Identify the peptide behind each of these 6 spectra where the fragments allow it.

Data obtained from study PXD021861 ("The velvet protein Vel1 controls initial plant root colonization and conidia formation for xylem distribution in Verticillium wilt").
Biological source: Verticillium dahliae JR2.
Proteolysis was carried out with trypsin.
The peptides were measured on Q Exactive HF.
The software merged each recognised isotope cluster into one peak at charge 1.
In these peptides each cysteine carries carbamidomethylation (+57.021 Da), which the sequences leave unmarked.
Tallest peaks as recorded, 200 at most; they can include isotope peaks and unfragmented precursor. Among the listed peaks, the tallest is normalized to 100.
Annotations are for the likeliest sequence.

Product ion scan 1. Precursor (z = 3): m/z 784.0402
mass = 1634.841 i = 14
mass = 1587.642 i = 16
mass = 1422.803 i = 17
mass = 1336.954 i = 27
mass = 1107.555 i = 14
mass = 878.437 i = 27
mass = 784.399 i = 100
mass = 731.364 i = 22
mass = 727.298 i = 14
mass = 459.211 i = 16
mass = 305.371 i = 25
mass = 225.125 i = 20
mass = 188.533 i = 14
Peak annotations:
ion	m/z
y8	731.364
y9 +F	878.437
b4	459.211
b2-18	225.125
Call: (+42.01)-SITDEVAQETQDLFGNDGLAGK, 0.60

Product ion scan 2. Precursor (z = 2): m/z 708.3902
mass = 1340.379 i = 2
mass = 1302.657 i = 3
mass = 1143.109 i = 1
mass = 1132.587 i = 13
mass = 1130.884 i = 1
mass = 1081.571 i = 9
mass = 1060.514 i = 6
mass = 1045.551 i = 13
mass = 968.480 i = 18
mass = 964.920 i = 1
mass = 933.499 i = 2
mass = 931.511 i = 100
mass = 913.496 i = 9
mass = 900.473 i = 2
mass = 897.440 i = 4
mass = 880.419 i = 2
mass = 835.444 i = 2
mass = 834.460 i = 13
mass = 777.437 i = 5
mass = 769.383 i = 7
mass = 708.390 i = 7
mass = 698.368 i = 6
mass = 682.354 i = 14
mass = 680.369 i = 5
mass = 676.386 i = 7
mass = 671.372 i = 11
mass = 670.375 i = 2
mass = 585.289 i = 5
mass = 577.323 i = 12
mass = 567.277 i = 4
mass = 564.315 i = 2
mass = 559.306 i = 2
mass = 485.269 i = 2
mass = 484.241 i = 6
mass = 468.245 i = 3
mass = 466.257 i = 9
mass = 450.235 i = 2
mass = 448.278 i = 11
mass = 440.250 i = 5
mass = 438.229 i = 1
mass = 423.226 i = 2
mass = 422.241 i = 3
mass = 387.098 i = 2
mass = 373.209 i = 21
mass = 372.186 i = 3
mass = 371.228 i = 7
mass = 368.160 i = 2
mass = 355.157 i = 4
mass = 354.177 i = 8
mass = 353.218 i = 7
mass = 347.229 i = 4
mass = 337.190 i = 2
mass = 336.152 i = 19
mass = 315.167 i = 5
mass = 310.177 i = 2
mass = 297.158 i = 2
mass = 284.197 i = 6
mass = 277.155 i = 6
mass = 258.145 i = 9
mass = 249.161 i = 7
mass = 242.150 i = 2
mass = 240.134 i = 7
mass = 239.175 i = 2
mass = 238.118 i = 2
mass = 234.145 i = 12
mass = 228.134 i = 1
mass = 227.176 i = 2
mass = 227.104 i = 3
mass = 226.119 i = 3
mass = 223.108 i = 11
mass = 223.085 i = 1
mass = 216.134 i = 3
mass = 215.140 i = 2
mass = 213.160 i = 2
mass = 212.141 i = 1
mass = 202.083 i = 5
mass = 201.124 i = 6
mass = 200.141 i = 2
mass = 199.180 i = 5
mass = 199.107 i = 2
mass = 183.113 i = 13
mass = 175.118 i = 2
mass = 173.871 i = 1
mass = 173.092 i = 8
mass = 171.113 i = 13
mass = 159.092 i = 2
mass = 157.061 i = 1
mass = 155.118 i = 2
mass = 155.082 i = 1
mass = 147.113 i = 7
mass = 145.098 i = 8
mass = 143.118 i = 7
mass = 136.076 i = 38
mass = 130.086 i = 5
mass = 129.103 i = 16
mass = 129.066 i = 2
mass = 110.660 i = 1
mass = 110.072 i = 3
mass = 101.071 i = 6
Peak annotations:
ion	m/z
y1 +K	147.113
y2 +S	234.145
y3 +L	347.229
y4 +T	448.278
y5 +E	577.323
y6 +V	676.386
y7 +T	777.437
y8 +G	834.460
y9 +P	931.511
y9^2+	466.257
y10 +N	1045.551
y11 +S	1132.587
b2 +LG	171.113
b3 +L	284.197
b4 +S	371.228
b5 +N	485.269
y1-18	129.103
y1-17	130.086
y2-18	216.134
y5-18	559.306
y9-18	913.496
b4-18	353.218
b5-17	468.245
b6-18	564.315
a2	143.118
p^2+	708.390
internal-PG	155.082
internal-LS-18	183.113
internal-LS	201.124
internal-SN	202.083
internal-TL	215.140
internal-GLS-18	240.134
internal-GLS	258.145
internal-LSN-18	297.158
internal-LSN	315.167
internal-GLSN	372.186
internal-PGTVE	484.241
internal-PGTVET	585.289
Call: LGLSNPGTVETLSK, 0.99

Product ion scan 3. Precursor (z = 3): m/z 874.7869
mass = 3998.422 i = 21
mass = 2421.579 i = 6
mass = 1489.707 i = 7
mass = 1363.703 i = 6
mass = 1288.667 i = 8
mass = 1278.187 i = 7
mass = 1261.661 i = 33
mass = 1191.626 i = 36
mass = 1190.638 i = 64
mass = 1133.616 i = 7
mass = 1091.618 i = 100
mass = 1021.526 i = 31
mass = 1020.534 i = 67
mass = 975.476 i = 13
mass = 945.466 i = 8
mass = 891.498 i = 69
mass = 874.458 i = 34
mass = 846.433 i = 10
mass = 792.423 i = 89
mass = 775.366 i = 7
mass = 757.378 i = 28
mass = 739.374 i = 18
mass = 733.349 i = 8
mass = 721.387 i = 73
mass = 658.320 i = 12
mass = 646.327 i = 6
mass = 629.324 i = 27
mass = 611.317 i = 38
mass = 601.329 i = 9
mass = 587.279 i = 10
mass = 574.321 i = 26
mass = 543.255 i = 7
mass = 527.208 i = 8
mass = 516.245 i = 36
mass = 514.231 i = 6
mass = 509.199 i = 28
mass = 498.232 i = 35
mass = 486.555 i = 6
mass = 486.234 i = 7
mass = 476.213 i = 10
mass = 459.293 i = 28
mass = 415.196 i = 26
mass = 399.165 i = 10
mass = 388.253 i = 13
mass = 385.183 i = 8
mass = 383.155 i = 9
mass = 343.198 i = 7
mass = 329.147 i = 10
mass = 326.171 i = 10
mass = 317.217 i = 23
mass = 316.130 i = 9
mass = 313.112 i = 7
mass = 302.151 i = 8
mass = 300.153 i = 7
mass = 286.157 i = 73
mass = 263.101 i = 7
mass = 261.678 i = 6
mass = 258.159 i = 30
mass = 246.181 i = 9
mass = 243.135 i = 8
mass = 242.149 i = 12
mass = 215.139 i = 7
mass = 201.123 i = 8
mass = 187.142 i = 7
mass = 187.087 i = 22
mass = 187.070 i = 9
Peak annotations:
ion	m/z
y2 +VK	246.181
y3 +A	317.217
y4 +A	388.253
y5 +A	459.293
y6 +D	574.321
y7 +F	721.387
y8 +A	792.423
y9 +V	891.498
y10 +E	1020.534
y11 +L	1133.616
y12 +G	1190.638
y13 +A	1261.661
b2 +VW	286.157
b3 +E	415.196
b4 +T	516.245
b5 +I	629.324
b6 +Q	757.378
b14	1489.707
b4-18	498.232
b5-18	611.317
b6-18	739.374
a2	258.159
a5	601.329
internal-DA	187.070
internal-TI-28	187.142
internal-TI	215.139
internal-IQ	242.149
internal-LE	243.135
internal-FD	263.101
internal-GLE	300.153
internal-PGF	302.151
internal-WE	316.130
internal-DAAA	329.147
internal-TIQ	343.198
Call: VWETIQPGFTTTAGLEVAFDAAAVK, 0.99

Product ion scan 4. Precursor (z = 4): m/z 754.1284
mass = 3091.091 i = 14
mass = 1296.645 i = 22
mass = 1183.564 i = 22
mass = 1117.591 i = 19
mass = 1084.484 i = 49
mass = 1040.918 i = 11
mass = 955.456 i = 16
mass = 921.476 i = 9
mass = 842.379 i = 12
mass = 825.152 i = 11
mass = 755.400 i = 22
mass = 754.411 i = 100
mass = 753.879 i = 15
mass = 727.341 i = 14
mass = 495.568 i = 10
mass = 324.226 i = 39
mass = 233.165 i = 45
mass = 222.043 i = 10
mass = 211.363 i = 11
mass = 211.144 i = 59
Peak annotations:
ion	m/z
y14^2+	842.379
y18^2+	1084.484
b2 +LP	211.144
b17^2+	955.456
Call: LPKGSLLHAHFEAM(+15.99)VDM(+15.99)PWLVDEAFK, 0.60

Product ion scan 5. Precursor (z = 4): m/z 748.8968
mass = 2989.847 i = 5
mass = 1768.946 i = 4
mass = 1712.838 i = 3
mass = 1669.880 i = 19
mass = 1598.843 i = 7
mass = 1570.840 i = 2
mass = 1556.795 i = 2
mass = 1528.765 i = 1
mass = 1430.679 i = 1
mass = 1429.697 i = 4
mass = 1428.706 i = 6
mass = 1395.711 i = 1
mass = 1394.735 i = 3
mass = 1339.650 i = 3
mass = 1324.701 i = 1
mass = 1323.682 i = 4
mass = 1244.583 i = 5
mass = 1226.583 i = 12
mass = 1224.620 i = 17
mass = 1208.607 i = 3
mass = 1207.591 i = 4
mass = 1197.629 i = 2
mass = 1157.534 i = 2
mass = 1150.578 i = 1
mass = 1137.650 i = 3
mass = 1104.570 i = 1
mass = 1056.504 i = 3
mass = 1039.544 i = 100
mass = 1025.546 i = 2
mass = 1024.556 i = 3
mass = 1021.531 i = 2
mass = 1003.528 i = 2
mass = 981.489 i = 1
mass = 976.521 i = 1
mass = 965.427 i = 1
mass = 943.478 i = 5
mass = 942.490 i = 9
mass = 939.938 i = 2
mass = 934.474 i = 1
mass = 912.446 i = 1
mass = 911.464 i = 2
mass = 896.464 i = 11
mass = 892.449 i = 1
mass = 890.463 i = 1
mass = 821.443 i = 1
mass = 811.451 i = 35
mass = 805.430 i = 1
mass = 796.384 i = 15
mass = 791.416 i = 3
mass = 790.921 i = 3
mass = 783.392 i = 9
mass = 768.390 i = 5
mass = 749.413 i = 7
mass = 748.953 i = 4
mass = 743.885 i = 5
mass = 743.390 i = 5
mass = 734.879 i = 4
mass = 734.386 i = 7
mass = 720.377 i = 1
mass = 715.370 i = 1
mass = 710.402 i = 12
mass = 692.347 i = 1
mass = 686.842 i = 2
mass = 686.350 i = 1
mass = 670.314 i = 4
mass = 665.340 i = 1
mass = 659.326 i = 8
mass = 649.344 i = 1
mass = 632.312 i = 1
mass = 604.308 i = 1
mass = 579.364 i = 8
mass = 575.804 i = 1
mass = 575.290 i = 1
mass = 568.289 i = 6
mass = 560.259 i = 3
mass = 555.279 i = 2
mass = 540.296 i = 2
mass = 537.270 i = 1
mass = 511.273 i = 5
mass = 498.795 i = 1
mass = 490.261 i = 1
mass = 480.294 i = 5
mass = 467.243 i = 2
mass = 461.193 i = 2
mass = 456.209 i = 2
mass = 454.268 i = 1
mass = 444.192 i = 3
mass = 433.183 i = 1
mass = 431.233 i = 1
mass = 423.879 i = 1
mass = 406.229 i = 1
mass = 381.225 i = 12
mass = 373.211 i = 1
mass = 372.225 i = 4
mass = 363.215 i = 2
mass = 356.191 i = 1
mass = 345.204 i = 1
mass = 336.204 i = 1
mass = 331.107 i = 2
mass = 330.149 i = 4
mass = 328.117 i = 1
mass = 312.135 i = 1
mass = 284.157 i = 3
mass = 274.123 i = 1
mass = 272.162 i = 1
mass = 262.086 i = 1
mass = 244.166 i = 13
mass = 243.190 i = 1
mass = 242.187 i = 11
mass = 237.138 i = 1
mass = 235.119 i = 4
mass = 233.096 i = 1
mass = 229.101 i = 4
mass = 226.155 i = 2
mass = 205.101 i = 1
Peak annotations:
ion	m/z
y2 +PK	244.166
y3 +H	381.225
y4 +V	480.294
y5 +V	579.364
y6 +M	710.402
y7 +T	811.451
y7^2+	406.229
y8 +M	942.490
y9 +P	1039.544
y11 +GQ	1224.620
y12 +V	1323.682
y13 +A	1394.735
b2 +IK	242.187
b4 +PD	454.268
b9	1024.556
b10 +L	1137.650
b11^2+ +C	649.344
b13^2+ +TS	743.390
b14 +I	1598.843
b15 +A	1669.880
b16 +V	1768.946
b22^2+	1207.591
y2-18	226.155
y3-18	363.215
y9-18	1021.531
y9-18^2+	511.273
y10-17	1150.578
y10-18^2+	575.290
y11-17^2+	604.308
b13-18^2+	734.386
b13-17^2+	734.879
b14-18^2+	790.921
b14-17^2+	791.416
internal-MT-28	205.101
internal-PM	229.101
internal-MT	233.096
internal-HP	235.119
internal-CT	262.086
internal-SIA	272.162
internal-LC	274.123
internal-PMT-18	312.135
internal-PDD	328.117
internal-PMT	330.149
internal-VVH	336.204
internal-AVGQ	356.191
internal-TSIA	373.211
internal-TMVV	431.233
internal-KPDD	456.209
internal-MVVH	467.243
internal-PDDKV	555.279
internal-PMTMV	560.259
internal-PMTMVV	659.326
b2 iso1	243.190
b13^2+ iso1	743.885
Call: IKPDDKVDILCTSIAVGQPMTMVVHPK, 0.99

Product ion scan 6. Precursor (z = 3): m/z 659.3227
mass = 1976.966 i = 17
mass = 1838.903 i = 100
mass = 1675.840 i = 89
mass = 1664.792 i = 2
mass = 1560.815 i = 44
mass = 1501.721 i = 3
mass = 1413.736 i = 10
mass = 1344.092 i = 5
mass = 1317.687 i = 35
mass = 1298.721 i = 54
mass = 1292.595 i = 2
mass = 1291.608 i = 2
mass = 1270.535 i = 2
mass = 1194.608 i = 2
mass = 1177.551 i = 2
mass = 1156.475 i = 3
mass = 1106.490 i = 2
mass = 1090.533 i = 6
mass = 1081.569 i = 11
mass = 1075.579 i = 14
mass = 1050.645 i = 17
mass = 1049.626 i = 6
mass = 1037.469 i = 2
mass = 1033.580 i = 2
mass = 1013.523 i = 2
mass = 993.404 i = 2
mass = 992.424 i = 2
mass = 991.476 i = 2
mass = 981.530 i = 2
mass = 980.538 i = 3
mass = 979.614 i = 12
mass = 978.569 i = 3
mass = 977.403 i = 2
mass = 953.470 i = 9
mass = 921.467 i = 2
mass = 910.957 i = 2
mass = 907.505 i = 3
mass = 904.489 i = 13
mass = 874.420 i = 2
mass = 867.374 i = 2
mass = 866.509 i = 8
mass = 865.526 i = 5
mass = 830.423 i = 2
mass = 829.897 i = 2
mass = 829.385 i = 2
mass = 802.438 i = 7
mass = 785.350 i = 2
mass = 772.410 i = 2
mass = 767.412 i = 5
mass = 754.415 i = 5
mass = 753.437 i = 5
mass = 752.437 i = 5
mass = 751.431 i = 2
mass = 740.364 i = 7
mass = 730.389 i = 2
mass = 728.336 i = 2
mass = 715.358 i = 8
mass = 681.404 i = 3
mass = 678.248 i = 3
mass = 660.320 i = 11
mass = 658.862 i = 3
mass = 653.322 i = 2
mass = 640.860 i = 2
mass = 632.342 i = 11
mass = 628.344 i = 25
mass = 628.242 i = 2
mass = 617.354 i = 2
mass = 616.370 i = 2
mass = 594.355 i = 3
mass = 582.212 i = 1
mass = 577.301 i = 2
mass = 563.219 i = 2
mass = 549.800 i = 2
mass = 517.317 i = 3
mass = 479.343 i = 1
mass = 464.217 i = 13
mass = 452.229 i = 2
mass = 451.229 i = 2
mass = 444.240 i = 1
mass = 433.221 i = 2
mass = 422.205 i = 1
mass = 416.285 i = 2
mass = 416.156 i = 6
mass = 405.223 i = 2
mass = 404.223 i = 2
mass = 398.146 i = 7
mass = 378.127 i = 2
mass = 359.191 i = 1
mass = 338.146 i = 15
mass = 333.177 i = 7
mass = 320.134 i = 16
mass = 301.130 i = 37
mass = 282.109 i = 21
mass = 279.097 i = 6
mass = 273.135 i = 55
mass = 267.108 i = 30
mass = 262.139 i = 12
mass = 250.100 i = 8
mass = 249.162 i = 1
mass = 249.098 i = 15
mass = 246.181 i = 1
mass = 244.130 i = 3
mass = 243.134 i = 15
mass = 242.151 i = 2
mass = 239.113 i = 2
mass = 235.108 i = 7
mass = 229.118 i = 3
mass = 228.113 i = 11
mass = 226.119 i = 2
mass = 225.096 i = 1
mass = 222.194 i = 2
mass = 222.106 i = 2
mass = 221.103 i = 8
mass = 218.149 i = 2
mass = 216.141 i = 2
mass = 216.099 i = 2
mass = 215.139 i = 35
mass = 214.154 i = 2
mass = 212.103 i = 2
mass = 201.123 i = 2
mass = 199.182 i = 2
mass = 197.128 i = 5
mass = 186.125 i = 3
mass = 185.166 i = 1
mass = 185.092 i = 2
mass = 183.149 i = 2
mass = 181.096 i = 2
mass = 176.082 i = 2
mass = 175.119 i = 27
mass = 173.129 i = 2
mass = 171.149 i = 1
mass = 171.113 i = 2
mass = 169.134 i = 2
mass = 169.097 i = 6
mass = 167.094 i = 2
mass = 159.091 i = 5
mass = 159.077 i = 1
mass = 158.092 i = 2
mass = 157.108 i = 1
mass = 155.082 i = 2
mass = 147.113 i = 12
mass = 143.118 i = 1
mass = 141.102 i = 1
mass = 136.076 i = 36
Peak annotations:
ion	m/z
y1 +R	175.119
y6	628.344
y10^2+	549.800
y12 +SL	1298.721
y13 +D	1413.736
y14 +F	1560.815
y15 +D	1675.840
y16 +Y	1838.903
b2 +HY	301.130
b3 +D	416.156
b4 +F	563.219
b5 +D	678.248
y1-18	157.108
y1-17	158.092
y7-17	767.412
y10-17	1081.569
y12-18^2+	640.860
y16-18^2+	910.957
b3-18	398.146
a2	273.135
p-18^3+	653.322
internal-GL-28	143.118
internal-PG	155.082
internal-GL	171.113
internal-SL-28	173.129
internal-LT-18	197.128
internal-SL	201.123
internal-PGG	212.103
internal-LT	215.139
internal-TN	216.099
internal-LE	243.134
internal-YD	279.097
internal-DFD	378.127
Y immonium	136.076
internal-LT iso1	216.141
Call: HYDFDSLTNVRPGGLER, 0.90